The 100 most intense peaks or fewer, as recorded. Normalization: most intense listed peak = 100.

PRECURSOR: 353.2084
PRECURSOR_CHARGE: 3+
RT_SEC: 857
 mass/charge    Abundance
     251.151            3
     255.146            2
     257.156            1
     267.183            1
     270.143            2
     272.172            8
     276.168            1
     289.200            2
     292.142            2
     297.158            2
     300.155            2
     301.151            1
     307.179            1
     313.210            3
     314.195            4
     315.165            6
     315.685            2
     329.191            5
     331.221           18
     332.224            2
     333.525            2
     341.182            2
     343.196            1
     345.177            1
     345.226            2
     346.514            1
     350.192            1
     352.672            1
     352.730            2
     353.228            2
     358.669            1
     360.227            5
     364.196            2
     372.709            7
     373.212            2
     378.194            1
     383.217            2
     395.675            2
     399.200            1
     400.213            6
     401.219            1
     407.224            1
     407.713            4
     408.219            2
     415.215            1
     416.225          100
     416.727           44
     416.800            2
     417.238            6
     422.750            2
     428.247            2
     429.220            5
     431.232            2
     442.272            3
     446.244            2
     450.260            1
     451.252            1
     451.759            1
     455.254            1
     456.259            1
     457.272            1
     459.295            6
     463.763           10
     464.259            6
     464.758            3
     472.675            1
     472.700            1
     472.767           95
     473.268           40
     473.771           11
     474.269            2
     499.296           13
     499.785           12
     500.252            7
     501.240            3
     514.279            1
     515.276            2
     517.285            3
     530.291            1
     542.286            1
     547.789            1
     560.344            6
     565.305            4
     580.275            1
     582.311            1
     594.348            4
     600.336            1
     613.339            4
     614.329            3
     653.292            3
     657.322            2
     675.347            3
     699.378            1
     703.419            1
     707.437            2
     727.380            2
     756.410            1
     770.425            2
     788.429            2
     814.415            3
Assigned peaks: y(2) = 331.221; y(3) = 446.244; y(4) = 517.285; y(5)++ = 315.685; y(6)++ = 372.709; y(7)++ = 416.225; y(8)++ = 472.767; b(4) = 428.247; y(2)-H2O = 313.210; y(2)-NH3 = 314.195; y(3)-NH3 = 429.220; y(4)-NH3 = 500.252; y(5)-NH3 = 613.339; y(6)-NH3 = 727.380; y(6)-NH3++ = 364.196; y(7)-NH3 = 814.415; y(7)-H2O++ = 407.224; y(7)-NH3++ = 407.713; y(8)-H2O++ = 463.763; y(8)-NH3++ = 464.259; internal-LSN-H2O = 297.158; internal-LAD = 300.155; internal-LSN = 315.165; internal-LADR = 456.259; y(2) M+1 = 332.224; y(6)++ M+1 = 373.212; y(7)++ M+1 = 416.727; y(8)-NH3++ M+1 = 464.758; y(8)++ M+1 = 473.268; y(8)++ M+2 = 473.771; y(8)++ M+3 = 474.269
Top candidate: ILSNLADRR
Estimated confidence: 99%
Mods: none | Monoisotopic mass: 1056.6040 Da | Explained intensity: 70% | Backbone bonds with an ion: 7 of 8 | Protein's organism: Myxococcus xanthus | Observed mass: 1056.603 Da | Order taken from the database: none

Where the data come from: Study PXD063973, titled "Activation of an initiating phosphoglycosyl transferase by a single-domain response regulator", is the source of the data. Organism(s): Myxococcus xanthus DK 1622. Experimental condition: strain: DK1622 background; material: cells. Digestion was done with trypsin. Instrument: Orbitrap Exploris 480; fragmentation: HCD.